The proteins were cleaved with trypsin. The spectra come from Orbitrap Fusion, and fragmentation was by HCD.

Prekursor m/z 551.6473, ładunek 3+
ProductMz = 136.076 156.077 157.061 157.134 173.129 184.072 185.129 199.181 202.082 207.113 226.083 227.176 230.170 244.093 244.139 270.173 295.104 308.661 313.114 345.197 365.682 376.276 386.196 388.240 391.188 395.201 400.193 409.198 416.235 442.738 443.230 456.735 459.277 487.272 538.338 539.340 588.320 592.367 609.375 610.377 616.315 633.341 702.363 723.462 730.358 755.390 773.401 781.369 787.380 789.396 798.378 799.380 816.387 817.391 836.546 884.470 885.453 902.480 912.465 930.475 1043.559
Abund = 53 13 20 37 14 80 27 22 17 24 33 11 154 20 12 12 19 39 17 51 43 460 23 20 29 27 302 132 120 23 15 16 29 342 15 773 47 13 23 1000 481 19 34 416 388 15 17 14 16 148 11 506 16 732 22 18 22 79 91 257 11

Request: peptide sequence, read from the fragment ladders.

With a charge of 3+, the precursor at m/z 551.6473 amounts to 1651.920 Da as a neutral molecule.

With water plus a proton (19.018) as the starting point, the y ladder from the C-terminus reads:
y1 376.276: +357.258 = K(+229.16)
y2 539.340: +163.064 = Y
y3 610.377: +71.037 = A
y4 723.462: +113.085 = L/I
y5 836.546: +113.084 = L/I
MH+ - last y ion: 816.38 = a stretch of undetermined residues

b-ion series, N-terminus onward, starting at 1.007 (a proton):
b1 345.197: +344.190 = D with the terminal +229.16
b2 416.235: +71.038 = A
b3 487.272: +71.037 = A
b4 616.315: +129.043 = E
b5 730.358: +114.043 = N
b6 817.391: +87.033 = S
b7 930.475: +113.084 = L/I
b8 1043.559: +113.084 = L/I
MH+ minus water minus the last b ion: 591.36 = a stretch of undetermined residues

The spectrum is assigned to [+229.1629]-DAAENSLIAYK[+229.1629], calculated mass 1651.919 Da. These steps cannot tell L from I.

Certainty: 0.99
Annotation: 136.076 = immonium Y; 157.134 = int(IA-CO); 184.072 = int(NS-H2O); 185.129 = int(IA); 199.181 = int(LI-CO); 202.082 = int(NS); 226.083 = int(EN-H2O); 227.176 = int(LI); 230.170 = cleaved tag; 244.093 = int(EN); 270.173 = y2^2+; 345.197 = b1; 376.276 = y1; 388.240 = a2; 416.235 = b2; 459.277 = a3; 487.272 = b3; 539.340 = y2; 588.320 = a4; 592.367 = y3-H2O; 610.377 = y3; 616.315 = b4; 702.363 = a5; 723.462 = y4; 730.358 = b5; 789.396 = a6; 799.380 = b6-H2O; 817.391 = b6; 836.546 = y5; 902.480 = a7; 912.465 = b7-H2O; 930.475 = b7; 1043.559 = b8